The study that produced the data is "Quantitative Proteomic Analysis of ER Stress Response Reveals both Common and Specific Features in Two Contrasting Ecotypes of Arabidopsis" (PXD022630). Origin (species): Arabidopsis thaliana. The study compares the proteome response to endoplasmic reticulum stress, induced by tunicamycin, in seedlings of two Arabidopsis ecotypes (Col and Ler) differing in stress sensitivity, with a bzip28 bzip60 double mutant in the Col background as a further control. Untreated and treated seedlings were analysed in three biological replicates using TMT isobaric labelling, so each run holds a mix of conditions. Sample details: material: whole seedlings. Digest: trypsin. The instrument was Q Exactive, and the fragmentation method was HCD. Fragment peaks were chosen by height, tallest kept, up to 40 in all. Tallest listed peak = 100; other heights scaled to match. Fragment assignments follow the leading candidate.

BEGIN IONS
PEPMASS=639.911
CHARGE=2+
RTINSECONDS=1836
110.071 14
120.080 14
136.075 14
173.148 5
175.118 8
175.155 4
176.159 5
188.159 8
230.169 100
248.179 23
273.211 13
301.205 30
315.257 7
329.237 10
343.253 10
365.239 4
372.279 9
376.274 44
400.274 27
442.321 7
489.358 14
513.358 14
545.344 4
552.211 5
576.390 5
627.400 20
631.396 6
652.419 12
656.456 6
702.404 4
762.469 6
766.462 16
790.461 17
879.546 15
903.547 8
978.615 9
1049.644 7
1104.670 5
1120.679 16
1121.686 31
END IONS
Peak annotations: y1 (376.274), y2 (489.358), y3 (652.419), y4 (766.462), y5 (879.546), y6 (978.615), b1 (301.205), b2 (400.274), b3 (513.358), b4 (627.400), b5 (790.461), b6 (903.547), a1 (273.211), a2 (372.279), a5 (762.469), parent-NH3(2+) (631.396), imm. Y (136.075), tag ion (230.169)
Putative peptide: [TMT6plex]-AVLNYLK[TMT6plex]
Certainty: 99%
PTMs: a TMT 6/10/11-plex tag on the N-terminus and a TMT 6/10/11-plex tag on K7; Theoretical neutral mass: 1277.8113 Da; Explained intensity: 65%; Backbone bonds with an ion: 6 of 6; Residues the ladder does not order: none